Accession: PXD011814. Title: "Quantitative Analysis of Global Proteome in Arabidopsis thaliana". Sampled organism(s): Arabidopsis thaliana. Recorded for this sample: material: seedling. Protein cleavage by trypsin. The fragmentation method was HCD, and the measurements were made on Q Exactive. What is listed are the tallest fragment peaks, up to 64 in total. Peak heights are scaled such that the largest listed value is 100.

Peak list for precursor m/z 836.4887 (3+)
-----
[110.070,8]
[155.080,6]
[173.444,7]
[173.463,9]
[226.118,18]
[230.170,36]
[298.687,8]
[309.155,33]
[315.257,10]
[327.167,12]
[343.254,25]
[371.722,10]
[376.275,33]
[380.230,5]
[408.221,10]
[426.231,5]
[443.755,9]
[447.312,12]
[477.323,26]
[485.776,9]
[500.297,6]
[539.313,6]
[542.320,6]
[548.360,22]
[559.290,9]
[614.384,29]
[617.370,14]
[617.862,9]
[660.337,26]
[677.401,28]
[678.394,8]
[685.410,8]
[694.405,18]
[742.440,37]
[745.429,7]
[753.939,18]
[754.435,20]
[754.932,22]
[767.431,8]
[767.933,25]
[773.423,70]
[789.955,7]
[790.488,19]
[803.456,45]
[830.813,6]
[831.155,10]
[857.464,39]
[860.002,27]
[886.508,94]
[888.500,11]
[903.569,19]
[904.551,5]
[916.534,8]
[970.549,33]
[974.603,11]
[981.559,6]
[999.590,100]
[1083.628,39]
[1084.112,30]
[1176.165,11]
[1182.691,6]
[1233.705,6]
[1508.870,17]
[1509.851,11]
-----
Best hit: [+229.1629]-EAETLLLPGATVLLDGAHTK[+229.1629]
Estimated probability: 0.99
Molecular formula: C107[13C]8H193N25[15N]2O34
Monoisotopic mass: 2506.4412 Da
Bonds covered: 14 of 19
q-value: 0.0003
Order not fixed by the main ion series: E1-E3, P8-T11
Peaks accounted for: 376.275 (y1) | 477.323 (y2) | 614.384 (y3) | 685.410 (y4) | 742.440 (y5) | 371.722 (y5++) | 857.464 (y6) | 970.549 (y7) | 485.776 (y7++) | 1083.628 (y8) | 542.320 (y8++) | 1182.691 (y9) | 1508.870 (y13) | 754.932 (y13++) | 559.290 (b3) | 660.337 (b4) | 773.423 (b5) | 886.508 (b6) | 999.590 (b7) | 298.687 (y3-H2O++) | 745.429 (a5) | 830.813 (precursor-NH3+++) | 155.080 (internal-PG) | 226.118 (internal-PGA) | 327.167 (internal-PGAT) | 426.231 (internal-PGATV) | 110.070 (immonium H) | 230.170 (whole tag)